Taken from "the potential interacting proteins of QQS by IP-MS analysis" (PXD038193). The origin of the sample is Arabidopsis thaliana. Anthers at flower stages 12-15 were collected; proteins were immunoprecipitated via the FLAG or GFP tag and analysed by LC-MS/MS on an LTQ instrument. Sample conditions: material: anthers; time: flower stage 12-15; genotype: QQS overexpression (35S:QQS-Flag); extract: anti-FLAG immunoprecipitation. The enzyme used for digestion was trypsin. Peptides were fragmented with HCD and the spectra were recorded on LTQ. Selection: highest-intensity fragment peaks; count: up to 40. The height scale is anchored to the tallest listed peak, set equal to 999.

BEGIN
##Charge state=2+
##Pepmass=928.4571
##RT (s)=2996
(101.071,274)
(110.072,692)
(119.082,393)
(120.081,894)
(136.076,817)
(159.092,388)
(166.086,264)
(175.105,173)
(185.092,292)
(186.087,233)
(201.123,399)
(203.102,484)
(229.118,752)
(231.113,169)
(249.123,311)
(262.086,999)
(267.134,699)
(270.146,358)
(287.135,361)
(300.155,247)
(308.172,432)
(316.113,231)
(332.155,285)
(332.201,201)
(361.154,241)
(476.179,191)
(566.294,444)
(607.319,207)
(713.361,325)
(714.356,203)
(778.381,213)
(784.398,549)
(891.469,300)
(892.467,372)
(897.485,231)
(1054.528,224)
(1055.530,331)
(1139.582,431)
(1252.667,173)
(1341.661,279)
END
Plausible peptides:
1) TC[Carbamidomethyl]VDQLNQIAFSFNAK, 0.99
Chemical formula: C81H126N22O26S
Calculated monoisotopic mass: 1854.8934 Da
Precursor mass error: +3.3 ppm
Cleavages seen: 9 of 15
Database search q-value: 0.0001
Measured neutral mass: 1854.900 Da
What each peak is: b2 = 262.086, imm F = 120.081, y7 = 784.398, y5 = 566.294, y10 = 1139.582, y2-NH3 = 201.123, y6 = 713.361, imm Q = 101.071, b3 = 361.154, y8 = 897.485, b4 = 476.179, y11 = 1252.667